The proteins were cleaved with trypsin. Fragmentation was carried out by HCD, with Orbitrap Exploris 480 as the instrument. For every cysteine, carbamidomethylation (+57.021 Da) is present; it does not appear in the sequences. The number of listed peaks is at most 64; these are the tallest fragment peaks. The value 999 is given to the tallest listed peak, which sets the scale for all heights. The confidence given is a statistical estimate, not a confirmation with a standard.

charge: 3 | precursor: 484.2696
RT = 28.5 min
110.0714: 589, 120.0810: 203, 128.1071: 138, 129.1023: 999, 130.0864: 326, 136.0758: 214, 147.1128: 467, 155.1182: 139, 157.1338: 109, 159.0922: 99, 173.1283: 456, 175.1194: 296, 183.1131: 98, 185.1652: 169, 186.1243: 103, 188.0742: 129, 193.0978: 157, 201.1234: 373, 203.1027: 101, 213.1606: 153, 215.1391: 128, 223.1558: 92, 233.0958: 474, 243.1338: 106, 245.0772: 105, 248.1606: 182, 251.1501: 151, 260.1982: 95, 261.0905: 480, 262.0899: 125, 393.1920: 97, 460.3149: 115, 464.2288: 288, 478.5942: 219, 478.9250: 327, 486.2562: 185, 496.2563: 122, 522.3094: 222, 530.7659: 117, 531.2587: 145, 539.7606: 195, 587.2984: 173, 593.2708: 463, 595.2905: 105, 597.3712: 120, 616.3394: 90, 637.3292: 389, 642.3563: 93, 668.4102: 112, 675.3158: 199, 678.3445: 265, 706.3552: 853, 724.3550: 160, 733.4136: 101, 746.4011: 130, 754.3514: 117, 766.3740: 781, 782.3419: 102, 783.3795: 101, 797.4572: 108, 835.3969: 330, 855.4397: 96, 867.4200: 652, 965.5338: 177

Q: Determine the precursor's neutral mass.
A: 1449.787 Da = 3 × (m/z − 1.00728).

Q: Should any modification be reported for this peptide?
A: Nope.

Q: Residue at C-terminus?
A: K, that is, lysine.

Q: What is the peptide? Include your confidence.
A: KEDLPAEAHSIIK 0.99

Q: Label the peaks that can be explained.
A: y(1) +K at 147.11; y(2) +I at 260.20; y(4) +SI at 460.31; y(5) +H at 597.37; y(6) +A at 668.41; y(7) +E at 797.46; y(9) +PA at 965.53; b(4) at 486.26; b(7) +PAE at 783.38; b(10) 2+ +AHS at 539.76; y(1)-H2O at 129.10; y(1)-NH3 at 130.09; b(6)-NH3 at 637.33; b(7)-NH3 at 766.37; b(10)-H2O 2+ at 530.77; b(10)-NH3 2+ at 531.26; b(11)-H2O 2+ at 587.30; parent-NH3 3+ at 478.59; internal-PAEAHS at 593.27; immonium H at 110.07; parent-NH3 3+ 13C at 478.93

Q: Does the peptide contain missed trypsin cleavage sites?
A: 1 skipped, after K1.

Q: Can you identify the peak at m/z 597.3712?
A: Peak m/z 597.3712 -> y(5): the last 5 residues (HSIIK), charge 1+.

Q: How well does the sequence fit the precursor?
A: Compared with the calculated m/z (484.2682), the error amounts to +2.9 ppm.

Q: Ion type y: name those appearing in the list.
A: y1, y2, y4, y5, y6, y7 and y9.